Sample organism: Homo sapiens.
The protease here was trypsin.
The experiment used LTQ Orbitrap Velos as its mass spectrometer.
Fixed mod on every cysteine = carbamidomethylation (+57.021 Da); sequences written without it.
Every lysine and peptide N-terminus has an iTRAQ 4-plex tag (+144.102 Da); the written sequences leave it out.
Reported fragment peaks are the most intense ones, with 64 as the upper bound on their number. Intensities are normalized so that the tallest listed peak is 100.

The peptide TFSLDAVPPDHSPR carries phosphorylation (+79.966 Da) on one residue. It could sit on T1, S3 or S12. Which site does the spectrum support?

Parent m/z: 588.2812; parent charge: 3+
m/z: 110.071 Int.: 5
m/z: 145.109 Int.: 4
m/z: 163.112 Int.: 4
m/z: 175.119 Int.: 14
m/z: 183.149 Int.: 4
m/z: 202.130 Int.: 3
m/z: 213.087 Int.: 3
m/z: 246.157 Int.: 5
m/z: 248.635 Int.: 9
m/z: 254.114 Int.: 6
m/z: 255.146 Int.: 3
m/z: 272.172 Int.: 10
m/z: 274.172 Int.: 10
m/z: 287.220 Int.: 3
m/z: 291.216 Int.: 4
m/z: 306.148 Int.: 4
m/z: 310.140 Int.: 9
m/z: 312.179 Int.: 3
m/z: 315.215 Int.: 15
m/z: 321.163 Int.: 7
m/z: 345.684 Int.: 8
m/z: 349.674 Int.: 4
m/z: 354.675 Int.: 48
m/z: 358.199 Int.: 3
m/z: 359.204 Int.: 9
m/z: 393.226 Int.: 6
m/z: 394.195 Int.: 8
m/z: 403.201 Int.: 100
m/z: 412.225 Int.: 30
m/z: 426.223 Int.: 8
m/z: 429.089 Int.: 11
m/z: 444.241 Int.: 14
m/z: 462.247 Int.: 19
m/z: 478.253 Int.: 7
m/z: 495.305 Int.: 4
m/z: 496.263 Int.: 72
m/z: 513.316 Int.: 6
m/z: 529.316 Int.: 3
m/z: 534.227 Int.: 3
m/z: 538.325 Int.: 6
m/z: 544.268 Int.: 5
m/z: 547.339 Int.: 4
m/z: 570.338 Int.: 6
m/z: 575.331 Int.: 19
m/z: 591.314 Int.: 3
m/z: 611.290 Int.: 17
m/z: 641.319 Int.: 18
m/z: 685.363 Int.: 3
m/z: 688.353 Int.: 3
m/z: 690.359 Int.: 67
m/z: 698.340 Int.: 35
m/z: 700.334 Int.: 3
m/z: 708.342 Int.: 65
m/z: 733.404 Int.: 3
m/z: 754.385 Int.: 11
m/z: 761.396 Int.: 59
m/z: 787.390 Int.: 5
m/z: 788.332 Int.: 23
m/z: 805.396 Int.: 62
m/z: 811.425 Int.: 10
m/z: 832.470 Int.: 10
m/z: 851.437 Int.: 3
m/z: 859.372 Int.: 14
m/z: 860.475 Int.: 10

Compatible with b(1) at 246.157 and b(2) at 393.226: S3. Not compatible: T1. There is a fit between y(7) 2+ at 403.201, y(4) at 496.263 and y(7) at 805.396 and S3, and none between y(7) 2+ at 403.201, y(4) at 496.263 and y(7) at 805.396 and S12. The site is S3: TFS(+79.97)LDAVPPDHSPR.

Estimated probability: 98%
Assigned peaks: 403.201 [y(7) 2+] | 496.263 [y(4)] | 690.359 [b(5)-H3PO4] | 708.342 [y(6)] | 805.396 [y(7)] | 761.396 [b(6)-H3PO4] | 354.675 [y(6) 2+] | 788.332 [b(5)] | 575.331 [b(4)-H3PO4] | 462.247 [b(3)-H3PO4] | 611.290 [y(5)] | 175.119 [y(1)] | 859.372 [b(6)] | 272.172 [y(2)] | 310.140 [internal PPD] | 359.204 [y(3)] | 248.635 [y(4) 2+] | 394.195 [y(7)-H2O 2+] | 478.253 [y(4)-H2O] | 393.226 [b(2)] | 246.157 [b(1)] | 110.071 [imm. H] | 787.390 [y(7)-H2O] | 306.148 [y(5) 2+] | 145.109 [whole tag] | 255.146 [y(2)-NH3] | 534.227 [internal PPDHS] | 213.087 [internal PD]